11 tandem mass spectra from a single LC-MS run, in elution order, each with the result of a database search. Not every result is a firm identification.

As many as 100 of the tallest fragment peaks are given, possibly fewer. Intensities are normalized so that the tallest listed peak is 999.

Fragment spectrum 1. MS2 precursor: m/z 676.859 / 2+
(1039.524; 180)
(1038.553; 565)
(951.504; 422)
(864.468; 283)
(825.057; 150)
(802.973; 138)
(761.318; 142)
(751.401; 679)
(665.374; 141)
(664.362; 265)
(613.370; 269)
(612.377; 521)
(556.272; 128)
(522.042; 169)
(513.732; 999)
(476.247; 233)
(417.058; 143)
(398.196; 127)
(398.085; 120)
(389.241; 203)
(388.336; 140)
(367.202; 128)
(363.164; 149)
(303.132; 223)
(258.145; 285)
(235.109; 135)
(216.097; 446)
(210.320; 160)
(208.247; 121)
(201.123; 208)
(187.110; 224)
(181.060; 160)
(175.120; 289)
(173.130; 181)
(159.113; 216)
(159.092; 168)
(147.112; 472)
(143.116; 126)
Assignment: VSQSSISFQIEK - 99%
PTMs: none
Chemical formula: C59H97N15O21
Protein match: Semenogelin-2 (SEMG2, Q02383)
Location: 489-500
Fragment assignments: y(6) at 751.40, y(9) at 1038.55, y(1) at 147.11, y(8) at 951.50, y(2)-18 at 258.15, y(7) at 864.47, y(5) at 664.36, internal-ISFQ at 476.25, b(2) at 187.11, internal-SQS at 303.13, a(2) at 159.11, y(3) at 389.24, internal-SFQ at 363.16, y(6)-18^2+ at 367.20

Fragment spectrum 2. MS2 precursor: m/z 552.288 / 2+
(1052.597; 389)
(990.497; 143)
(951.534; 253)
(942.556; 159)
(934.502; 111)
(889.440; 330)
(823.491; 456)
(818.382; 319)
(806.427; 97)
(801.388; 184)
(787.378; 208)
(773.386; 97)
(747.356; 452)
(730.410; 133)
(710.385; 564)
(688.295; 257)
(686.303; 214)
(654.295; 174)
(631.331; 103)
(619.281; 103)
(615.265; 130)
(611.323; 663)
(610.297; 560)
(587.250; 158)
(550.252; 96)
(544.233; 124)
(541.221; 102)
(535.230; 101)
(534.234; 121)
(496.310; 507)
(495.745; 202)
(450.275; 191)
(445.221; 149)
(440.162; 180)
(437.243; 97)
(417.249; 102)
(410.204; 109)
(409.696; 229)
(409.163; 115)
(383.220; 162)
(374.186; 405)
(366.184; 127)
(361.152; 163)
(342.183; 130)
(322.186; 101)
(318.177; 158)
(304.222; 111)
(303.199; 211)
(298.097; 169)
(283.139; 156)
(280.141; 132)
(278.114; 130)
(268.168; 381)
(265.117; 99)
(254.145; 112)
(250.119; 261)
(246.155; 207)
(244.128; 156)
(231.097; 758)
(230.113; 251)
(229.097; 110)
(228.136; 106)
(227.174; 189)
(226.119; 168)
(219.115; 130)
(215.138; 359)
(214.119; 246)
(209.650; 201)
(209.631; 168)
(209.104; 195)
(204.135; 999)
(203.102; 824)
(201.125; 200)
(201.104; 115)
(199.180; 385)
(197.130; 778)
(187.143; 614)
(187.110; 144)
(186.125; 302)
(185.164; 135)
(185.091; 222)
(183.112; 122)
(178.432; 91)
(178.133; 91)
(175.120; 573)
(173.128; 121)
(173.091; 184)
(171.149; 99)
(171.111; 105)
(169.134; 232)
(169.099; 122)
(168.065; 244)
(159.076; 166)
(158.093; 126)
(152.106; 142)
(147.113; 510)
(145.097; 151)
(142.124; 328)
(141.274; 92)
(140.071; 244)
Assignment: LTAAHC[Carbamidomethyl]FVGK - 99%
PTMs: carbamidomethylation on C6
Chemical formula: C49H78N14O13S
Protein match: Acrosin (ACR, P10323)
Location: 84-93
Fragment assignments: y(2) at 204.14, b(2)-18 at 197.13, a(2) at 187.14, y(5) at 610.30, y(1) at 147.11, y(6) at 747.36, y(6)^2+ at 374.19, b(3)-18 at 268.17, b(2) at 215.14, y(8) at 889.44, y(7) at 818.38, y(2)-18 at 186.13, y(7)^2+ at 409.70, y(3) at 303.20, y(9)^2+ at 495.75, y(4) at 450.28, b(6) at 654.30, internal-TAA-18 at 226.12, internal-TAA at 244.13, y(8)^2+ at 445.22, y(2)-17 at 187.11, y(9) at 990.50, internal-AAH at 280.14, internal-HC[Carbamidomethyl]FV at 544.23

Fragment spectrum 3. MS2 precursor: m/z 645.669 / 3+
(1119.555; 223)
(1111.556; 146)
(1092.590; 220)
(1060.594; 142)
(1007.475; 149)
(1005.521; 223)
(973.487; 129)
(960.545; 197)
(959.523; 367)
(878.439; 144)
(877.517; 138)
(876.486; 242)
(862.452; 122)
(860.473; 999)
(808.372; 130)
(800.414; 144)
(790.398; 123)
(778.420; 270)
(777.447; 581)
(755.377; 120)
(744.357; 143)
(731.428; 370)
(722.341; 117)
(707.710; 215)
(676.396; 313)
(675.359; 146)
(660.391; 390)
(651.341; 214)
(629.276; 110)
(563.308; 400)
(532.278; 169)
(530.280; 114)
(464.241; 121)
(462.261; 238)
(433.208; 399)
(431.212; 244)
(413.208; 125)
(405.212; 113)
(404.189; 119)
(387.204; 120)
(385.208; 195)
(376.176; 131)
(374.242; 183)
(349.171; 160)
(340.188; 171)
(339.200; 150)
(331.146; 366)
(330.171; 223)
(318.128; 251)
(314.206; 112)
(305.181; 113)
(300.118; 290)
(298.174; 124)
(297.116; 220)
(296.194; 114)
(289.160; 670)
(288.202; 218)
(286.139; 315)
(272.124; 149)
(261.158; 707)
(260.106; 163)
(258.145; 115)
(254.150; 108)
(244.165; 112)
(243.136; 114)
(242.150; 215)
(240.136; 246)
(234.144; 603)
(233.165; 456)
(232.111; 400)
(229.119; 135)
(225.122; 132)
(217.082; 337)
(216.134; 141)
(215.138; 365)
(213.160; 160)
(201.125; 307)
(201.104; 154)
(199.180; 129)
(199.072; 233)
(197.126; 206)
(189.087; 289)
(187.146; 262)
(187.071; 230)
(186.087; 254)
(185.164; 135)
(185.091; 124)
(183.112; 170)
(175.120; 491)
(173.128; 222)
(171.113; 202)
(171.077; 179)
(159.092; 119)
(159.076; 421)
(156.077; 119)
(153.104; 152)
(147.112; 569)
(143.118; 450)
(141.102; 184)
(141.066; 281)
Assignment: TSQ[Deamidated]IQGQVSEVTLTLDSK - 98%
PTMs: deamidation on Q3
Chemical formula: C81H139N21O33
Protein match: Protein-glutamine gamma-glutamyltransferase 4 (TGM4, P49221)
Location: 529-546
Fragment assignments: y(2) at 234.14, y(7) at 777.45, y(1) at 147.11, y(5) at 563.31, y(6) at 676.40, b(3)-18 at 300.12, b(2) at 189.09, b(3) at 318.13, b(4) at 431.21, y(4) at 462.26, y(10) at 1092.59, y(12)-18^2+ at 651.34, b(2)-18 at 171.08, y(3) at 349.17, b(7) at 744.36, y(2)-18 at 216.13, b(4)-18 at 413.21, internal-VTL at 314.21

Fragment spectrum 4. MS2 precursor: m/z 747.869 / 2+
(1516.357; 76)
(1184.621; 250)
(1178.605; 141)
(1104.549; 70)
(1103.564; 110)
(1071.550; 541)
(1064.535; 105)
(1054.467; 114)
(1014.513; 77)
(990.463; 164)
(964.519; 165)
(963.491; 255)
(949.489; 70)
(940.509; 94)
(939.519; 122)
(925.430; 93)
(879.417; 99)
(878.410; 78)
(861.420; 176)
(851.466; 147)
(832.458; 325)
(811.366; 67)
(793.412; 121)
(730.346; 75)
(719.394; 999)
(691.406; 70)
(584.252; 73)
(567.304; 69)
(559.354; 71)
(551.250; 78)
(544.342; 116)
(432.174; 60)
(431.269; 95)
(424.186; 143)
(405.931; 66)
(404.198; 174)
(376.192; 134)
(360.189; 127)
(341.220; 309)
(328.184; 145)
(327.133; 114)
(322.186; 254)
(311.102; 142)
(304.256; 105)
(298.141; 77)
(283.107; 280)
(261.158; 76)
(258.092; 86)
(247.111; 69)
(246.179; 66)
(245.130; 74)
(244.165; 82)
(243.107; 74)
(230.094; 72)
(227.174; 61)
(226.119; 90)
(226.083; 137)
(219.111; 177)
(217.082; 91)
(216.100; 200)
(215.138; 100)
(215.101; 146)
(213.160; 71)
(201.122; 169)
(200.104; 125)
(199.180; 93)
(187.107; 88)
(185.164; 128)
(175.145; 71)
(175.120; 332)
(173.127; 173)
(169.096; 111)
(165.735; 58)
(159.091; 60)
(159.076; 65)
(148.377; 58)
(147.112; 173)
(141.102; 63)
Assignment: VSENTMLPFVSNR with an M+1 precursor - 65% / VSEN[Deamidated]TMLPFVSNR - 25%
The 1 Da shift has two readings: isotope or deamidation.
Protein match: Tektin-3 (TEKT3, Q9BXF9)
Location: 75-87
Fragment assignments for the leading candidate: y(6) at 719.39, y(1) at 175.12, y(7) at 832.46, y(8) at 963.49, y(10) at 1178.61, y(3) at 376.19, y(6)^2+ at 360.19, b(2)-18 at 169.10, y(9) at 1064.54, b(2) at 187.11, b(3)-18 at 298.14
Apparently also in the isolation window: M[Oxidation]YLGYEYVTAIR (2+, m/z 747.87): b(2) at 311.10, b(3) at 424.19, y(5) at 559.35, y(8) at 1014.51, y(10) at 1184.62

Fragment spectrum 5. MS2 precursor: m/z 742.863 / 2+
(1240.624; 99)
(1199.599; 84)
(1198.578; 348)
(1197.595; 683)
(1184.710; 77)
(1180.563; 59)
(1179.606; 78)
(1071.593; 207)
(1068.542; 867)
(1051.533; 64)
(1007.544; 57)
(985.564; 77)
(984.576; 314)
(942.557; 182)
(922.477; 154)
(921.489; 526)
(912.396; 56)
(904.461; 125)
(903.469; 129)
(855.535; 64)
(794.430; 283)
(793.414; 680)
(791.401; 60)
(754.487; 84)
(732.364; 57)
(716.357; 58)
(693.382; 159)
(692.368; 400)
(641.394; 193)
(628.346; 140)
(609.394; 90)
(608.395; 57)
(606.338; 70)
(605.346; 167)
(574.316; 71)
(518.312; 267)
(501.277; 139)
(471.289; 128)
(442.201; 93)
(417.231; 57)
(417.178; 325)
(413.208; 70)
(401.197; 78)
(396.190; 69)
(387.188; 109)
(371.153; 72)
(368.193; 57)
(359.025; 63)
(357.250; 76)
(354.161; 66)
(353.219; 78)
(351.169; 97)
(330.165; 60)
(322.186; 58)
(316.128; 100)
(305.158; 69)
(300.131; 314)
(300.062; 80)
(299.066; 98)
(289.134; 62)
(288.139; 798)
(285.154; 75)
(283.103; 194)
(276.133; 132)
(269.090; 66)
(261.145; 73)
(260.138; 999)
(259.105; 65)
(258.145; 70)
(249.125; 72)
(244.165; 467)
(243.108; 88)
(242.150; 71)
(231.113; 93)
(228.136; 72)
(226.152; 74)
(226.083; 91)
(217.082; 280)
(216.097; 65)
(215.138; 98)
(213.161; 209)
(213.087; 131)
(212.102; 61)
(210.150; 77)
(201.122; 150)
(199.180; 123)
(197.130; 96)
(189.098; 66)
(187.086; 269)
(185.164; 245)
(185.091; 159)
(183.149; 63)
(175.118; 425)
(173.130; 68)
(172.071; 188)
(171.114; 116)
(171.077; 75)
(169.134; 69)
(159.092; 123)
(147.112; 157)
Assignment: TWEFQTSSPVFR - 99%
PTMs: none
Chemical formula: C69H97N17O20
Protein match: Protein-glutamine gamma-glutamyltransferase 4 (TGM4, P49221)
Location: 26-37
Fragment assignments: a(2) at 260.14, y(9) at 1068.54, b(2) at 288.14, y(10) at 1197.60, y(7) at 793.41, y(8) at 921.49, y(1) at 175.12, y(6) at 692.37, b(3) at 417.18, y(4) at 518.31, y(5) at 605.35, internal-SP at 185.09, y(4)-17 at 501.28, internal-FQ at 276.13, y(8)-18 at 903.47, y(8)-17 at 904.46, immonium W at 159.09, internal-WE at 316.13, internal-PV at 197.13, internal-PV-28 at 169.13, y(2)-17 at 305.16, y(9)-17 at 1051.53, y(10)-17 at 1180.56, y(2) at 322.19

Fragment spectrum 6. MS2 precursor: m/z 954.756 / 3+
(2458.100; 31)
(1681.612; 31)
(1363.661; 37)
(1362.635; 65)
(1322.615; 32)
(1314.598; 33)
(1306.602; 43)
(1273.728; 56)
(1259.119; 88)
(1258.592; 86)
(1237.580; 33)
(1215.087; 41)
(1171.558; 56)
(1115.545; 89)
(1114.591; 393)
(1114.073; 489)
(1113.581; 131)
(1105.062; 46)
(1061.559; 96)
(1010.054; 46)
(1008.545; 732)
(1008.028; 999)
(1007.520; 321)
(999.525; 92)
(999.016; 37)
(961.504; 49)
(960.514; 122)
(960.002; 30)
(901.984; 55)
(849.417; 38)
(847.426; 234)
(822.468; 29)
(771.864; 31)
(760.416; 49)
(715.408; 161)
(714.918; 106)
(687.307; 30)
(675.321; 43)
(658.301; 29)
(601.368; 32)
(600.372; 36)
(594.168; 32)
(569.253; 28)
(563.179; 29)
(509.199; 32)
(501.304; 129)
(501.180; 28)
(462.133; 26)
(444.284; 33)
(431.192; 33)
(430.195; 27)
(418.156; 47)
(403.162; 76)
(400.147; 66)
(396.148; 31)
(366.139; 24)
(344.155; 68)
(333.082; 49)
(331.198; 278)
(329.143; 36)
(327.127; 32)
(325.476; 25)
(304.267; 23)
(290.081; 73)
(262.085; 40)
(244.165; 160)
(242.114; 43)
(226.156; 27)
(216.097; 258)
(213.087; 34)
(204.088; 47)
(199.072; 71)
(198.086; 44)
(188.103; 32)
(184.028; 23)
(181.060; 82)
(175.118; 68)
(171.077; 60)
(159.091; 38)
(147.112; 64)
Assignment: ASTSTNIC[Carbamidomethyl]ELC[Carbamidomethyl]TC[Carbamidomethyl]GDETLSC[Carbamidomethyl]VGLSPK with an M+2 precursor - 90%
PTMs: carbamidomethylation on C8, carbamidomethylation on C11, carbamidomethylation on C13 and carbamidomethylation on C20
Chemical formula: C113H190N32O46S4
Protein match: Leucine-rich repeat-containing protein 37B (LRRC37B, Q96QE4)
Location: 514-539
Fragment assignments: y(3) at 331.20, y(8) at 847.43, y(2) at 244.17, y(5) at 501.30, y(9) at 960.51, y(10) at 1061.56, y(13) at 1362.64, y(1) at 147.11, y(7) at 760.42, b(3)-18 at 242.11, b(7) at 675.32, b(4)-18 at 329.14, y(6) at 600.37, y(4) at 444.28, b(7)-17 at 658.30, b(5)-18 at 430.20, y(2)-18 at 226.16

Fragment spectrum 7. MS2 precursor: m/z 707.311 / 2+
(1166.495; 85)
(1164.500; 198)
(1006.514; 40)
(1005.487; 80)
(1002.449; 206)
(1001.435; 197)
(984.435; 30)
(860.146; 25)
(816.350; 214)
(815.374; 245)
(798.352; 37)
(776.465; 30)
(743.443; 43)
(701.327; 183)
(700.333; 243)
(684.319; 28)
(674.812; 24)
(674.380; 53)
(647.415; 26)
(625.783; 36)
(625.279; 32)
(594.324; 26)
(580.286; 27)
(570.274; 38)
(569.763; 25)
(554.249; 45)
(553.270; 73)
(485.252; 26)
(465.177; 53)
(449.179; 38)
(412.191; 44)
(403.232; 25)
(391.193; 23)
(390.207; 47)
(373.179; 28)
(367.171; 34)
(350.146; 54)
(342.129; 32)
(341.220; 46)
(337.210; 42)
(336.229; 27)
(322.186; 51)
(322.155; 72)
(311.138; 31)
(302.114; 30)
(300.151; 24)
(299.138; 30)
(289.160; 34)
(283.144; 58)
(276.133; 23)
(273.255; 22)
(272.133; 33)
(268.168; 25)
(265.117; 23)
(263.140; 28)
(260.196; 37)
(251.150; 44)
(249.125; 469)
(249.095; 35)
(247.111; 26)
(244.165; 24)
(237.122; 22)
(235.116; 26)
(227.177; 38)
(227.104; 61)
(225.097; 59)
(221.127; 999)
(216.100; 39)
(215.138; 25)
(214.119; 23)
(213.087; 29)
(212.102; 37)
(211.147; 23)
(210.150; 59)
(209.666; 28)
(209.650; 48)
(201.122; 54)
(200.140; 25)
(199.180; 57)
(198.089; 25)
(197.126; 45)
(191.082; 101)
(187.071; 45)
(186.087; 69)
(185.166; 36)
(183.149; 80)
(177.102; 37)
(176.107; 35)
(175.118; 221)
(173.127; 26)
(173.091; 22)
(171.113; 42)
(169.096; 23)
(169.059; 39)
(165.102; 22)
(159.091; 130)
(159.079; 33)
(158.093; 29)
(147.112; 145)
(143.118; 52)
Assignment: TFYWDFYTNR with an M+1 precursor - 90%
PTMs: none
Chemical formula: C69H85N15O18
Protein match: Prolactin-inducible protein (PIP, P12273)
Location: 97-106
Fragment assignments: a(2) at 221.13, b(2) at 249.13, y(6) at 815.37, y(5) at 700.33, y(1) at 175.12, y(8) at 1164.50, y(7) at 1001.44, immonium W at 159.09, y(4) at 553.27, internal-YW-28 at 322.16, internal-FY-28 at 283.14, internal-YW at 350.15, internal-YWD at 465.18, y(3) at 390.21, b(3) at 412.19, internal-WDF at 449.18, y(6)-17 at 798.35, y(2) at 289.16, y(2)-17 at 272.13, internal-FY at 311.14, internal-WD at 302.11, y(7)-17 at 984.44, y(1)-17 at 158.09, y(3)-17 at 373.18, internal-YT at 265.12, internal-YT-28 at 237.12

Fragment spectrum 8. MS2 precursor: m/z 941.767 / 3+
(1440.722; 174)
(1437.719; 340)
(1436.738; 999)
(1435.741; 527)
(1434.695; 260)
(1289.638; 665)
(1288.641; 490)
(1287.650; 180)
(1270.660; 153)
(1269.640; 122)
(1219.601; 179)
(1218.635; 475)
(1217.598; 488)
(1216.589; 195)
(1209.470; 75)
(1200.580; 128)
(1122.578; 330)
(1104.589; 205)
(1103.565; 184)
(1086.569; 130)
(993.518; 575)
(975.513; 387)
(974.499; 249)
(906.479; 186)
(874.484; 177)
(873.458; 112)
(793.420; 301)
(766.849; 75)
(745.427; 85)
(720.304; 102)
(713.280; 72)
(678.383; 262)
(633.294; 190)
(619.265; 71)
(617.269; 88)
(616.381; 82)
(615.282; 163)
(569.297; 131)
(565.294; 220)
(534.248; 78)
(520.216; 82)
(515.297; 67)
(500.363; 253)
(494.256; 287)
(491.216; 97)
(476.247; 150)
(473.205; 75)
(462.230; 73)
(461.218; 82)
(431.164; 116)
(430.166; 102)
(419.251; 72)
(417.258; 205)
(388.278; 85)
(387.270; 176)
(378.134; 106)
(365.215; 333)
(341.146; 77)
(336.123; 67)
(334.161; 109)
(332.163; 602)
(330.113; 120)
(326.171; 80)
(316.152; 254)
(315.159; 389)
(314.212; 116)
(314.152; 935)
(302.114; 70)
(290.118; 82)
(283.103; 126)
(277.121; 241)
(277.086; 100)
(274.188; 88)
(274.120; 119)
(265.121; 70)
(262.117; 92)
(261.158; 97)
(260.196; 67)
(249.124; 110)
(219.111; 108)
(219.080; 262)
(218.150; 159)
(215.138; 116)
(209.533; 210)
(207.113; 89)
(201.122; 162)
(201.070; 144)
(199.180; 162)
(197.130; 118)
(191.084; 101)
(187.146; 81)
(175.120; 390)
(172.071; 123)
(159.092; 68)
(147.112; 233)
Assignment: LTEM[Oxidation]AASSQGNFEGNFESLDLAEFAK with an M+1 precursor - 90%
PTMs: oxidation on M4
Chemical formula: C122H184N30O45S
Protein match: FUN14 domain-containing protein 2 (FUNDC2, Q9BWH2)
Location: 36-61
Fragment assignments: y(9) at 993.52, y(9)-18 at 975.51, y(3) at 365.22, y(10) at 1122.58, y(7) at 793.42, y(4) at 494.26, y(6) at 678.38, internal-SLD at 316.15, y(1) at 147.11, y(5) at 565.29, b(6) at 633.29, y(8) at 906.48, y(13) at 1440.72, b(6)-18 at 615.28, y(2)-17 at 201.12, y(2) at 218.15, y(4)-18 at 476.25, y(11) at 1269.64, b(2)-18 at 197.13, b(2) at 215.14, internal-TEM[Oxidation] at 378.13, b(4) at 491.22, internal-M[Oxidation]AA at 290.12, a(2) at 187.15, b(3)-18 at 326.17, b(4)-18 at 473.21

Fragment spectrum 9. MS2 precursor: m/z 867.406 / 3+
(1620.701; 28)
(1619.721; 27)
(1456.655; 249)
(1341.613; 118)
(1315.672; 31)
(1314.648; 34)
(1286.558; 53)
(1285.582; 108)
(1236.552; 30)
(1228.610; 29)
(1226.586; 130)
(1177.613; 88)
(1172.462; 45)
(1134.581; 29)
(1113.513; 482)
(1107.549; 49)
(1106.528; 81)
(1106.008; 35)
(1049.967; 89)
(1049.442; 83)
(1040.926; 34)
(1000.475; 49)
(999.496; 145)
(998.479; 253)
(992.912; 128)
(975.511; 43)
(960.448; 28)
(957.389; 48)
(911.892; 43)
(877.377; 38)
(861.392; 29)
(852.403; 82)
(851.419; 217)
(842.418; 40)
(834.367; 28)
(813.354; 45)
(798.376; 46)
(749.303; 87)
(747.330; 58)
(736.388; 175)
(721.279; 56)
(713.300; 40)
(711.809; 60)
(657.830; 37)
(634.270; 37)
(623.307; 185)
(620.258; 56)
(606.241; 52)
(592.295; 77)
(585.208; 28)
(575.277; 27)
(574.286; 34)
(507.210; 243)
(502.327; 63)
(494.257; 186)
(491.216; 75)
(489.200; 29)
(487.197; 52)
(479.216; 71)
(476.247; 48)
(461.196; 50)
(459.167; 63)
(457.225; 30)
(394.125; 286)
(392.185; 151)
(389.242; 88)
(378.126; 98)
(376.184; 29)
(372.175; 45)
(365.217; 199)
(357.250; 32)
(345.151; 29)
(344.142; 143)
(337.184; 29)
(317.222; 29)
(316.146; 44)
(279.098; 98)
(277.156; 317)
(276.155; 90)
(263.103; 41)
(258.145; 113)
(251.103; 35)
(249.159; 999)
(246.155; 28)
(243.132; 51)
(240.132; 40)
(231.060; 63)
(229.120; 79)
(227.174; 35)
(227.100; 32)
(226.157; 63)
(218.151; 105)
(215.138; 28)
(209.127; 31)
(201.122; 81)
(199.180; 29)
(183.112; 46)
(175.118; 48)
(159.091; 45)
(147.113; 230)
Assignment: KPEQDDWESGLHAMEC[Carbamidomethyl]ALLLEK with an M+1 precursor - 98%
PTMs: carbamidomethylation on C16
Chemical formula: C112H175N29O38S2
Protein match: Ferritin, mitochondrial (FTMT, Q8N4E7)
Location: 147-168
Fragment assignments: y(1) at 147.11, b(17)^2+ at 992.91, y(2)-18 at 258.15, b(11) at 1285.58, y(2) at 276.16, y(18)-18^2+ at 1049.97, y(3) at 389.24, y(10) at 1177.61, b(18)^2+ at 1049.44, y(4) at 502.33, b(2) at 226.16, b(12)^2+ at 711.81, b(13)^2+ at 747.33, b(16)^2+ at 957.39, b(10) at 1172.46, immonium W at 159.09, y(8) at 975.51, y(15)-17^2+ at 842.42, b(6) at 713.30, b(15)^2+ at 877.38, y(11)^2+ at 657.83, b(19)^2+ at 1106.01, y(11) at 1314.65, b(18)-17^2+ at 1040.93, b(2)-17 at 209.13, b(3)-18 at 337.18, p-17^3+ at 861.39

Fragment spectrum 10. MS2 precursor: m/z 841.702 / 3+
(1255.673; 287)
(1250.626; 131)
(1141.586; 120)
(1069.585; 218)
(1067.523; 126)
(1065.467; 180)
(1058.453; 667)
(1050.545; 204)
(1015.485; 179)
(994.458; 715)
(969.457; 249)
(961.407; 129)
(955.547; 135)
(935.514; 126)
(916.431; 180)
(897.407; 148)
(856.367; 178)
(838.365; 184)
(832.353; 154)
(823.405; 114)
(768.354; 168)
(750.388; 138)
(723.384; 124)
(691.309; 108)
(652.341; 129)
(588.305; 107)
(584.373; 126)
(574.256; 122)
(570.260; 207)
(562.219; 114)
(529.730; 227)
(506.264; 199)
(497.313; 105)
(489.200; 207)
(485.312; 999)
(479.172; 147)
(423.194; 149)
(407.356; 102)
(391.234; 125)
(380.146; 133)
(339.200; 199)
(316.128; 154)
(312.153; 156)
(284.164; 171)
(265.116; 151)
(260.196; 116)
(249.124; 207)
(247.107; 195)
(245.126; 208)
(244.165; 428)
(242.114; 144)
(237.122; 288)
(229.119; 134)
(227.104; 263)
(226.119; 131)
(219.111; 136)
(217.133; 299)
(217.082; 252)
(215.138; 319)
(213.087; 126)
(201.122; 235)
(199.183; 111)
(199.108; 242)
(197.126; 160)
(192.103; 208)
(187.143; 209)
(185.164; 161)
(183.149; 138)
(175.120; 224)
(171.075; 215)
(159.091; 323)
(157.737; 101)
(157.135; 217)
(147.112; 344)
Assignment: YTDFDTLIYTC[Carbamidomethyl]APEFDFM[Oxidation]EK with an M+1 precursor - 99%
PTMs: carbamidomethylation on C11 and oxidation on M18
Chemical formula: C115H160N22O38S2
Protein match: Probable C-mannosyltransferase DPY19L2 (DPY19L2, Q6NUT2)
Location: 467-486
Fragment assignments: y(8)-64 at 994.46, y(8) at 1058.45, y(1) at 147.11, a(2) at 237.12, b(8) at 969.46, y(8)^2+ at 529.73, y(4) at 570.26, internal-PEFD at 489.20, y(4)-64 at 506.26, b(2)-18 at 247.11, b(7)-18 at 838.37, b(7) at 856.37, y(6)-64 at 768.35, y(6) at 832.35, b(2) at 265.12, y(3) at 423.19, b(3) at 380.15, y(7) at 961.41

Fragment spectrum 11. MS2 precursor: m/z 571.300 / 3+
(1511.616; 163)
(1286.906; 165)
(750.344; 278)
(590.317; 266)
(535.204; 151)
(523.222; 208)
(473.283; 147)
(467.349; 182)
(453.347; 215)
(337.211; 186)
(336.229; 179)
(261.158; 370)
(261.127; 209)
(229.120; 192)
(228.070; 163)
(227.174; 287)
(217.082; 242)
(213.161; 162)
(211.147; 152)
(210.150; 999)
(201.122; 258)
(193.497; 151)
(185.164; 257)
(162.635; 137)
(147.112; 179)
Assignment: VLLM[Oxidation]FLDIC[Carbamidomethyl]SELNK with an M+1 precursor - 90%
PTMs: oxidation on M4 and carbamidomethylation on C9
Chemical formula: C76H127N17O23S2
Protein match: Sperm acrosome-associated protein 9 (SPACA9, Q96E40)
Location: 65-78
Fragment assignments: y(2) at 261.16, y(6) at 750.34, y(5) at 590.32, a(2) at 185.16, internal-M[Oxidation]FLD at 523.22, y(1) at 147.11, b(2) at 213.16, b(4) at 473.28

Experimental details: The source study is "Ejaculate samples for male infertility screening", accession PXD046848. In terms of species, the sample is from Homo sapiens. The study compares the proteome of whole ejaculate with the proteomes of seminal plasma and spermatozoa separated from the same ejaculate. The aim is to judge whether ejaculate can serve as a simple specimen for protein markers of male fertility. Semen came from three healthy normozoospermic fertile donors; each fraction was measured by label-free shotgun proteomics with technical replicate injections. Recorded for this sample: material: spermatozoa; clinical group: healthy normozoospermic fertile. The peptides result from digestion with trypsin. The mass spectrometer used for acquisition was Q Exactive HF.